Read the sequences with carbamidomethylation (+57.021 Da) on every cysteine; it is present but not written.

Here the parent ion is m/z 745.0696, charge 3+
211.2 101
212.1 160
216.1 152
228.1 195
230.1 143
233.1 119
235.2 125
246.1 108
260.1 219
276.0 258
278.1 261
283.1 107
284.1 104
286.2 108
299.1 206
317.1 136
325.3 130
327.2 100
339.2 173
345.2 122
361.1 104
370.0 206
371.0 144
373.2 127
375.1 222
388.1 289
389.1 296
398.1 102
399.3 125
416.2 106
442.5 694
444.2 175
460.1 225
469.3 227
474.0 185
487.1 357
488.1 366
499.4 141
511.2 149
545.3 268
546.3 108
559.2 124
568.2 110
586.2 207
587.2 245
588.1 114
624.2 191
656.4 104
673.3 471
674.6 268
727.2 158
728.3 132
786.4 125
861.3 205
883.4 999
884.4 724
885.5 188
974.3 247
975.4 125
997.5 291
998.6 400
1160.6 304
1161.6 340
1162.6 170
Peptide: AASSAVVCDIVYNPIQTALLK 0.99
Modifications: only the fixed ones; Error: +2.0 ppm; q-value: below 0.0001; Protein: Shikimate dehydrogenase (NADP(+)) (aroE, P54374); Observed mass: 2232.187 Da
Peak annotations:
- 230.1: b3
- 260.1: y2
- 317.1: b4
- 373.2: y3
- 388.1: b5
- 442.5: y8^2
- 444.2: y4
- 487.1: b6
- 488.1: b10^2
- 499.4: y9^2
- 545.3: y5
- 546.3: y5 iso1
- 568.2: b7-H2O
- 586.2: b7
- 656.4: y6-NH3
- 673.3: y6
- 786.4: y7
- 861.3: b9
- 883.4: y8
- 884.4: y8 iso1
- 974.3: b10
- 975.4: b10 iso1
- 997.5: y9
- 1160.6: y10

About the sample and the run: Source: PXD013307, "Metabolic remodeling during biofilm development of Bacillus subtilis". Taxon: Bacillus subtilis subsp. subtilis NCIB 3610 = ATCC 6051 = DSM 10. The sample: strain: NCIB 3610; material: pellicle biofilm cells; time: 32 h. Digestion: trypsin. The experiment used HCD for fragmentation. Fragment tolerance: 0.5 m/z.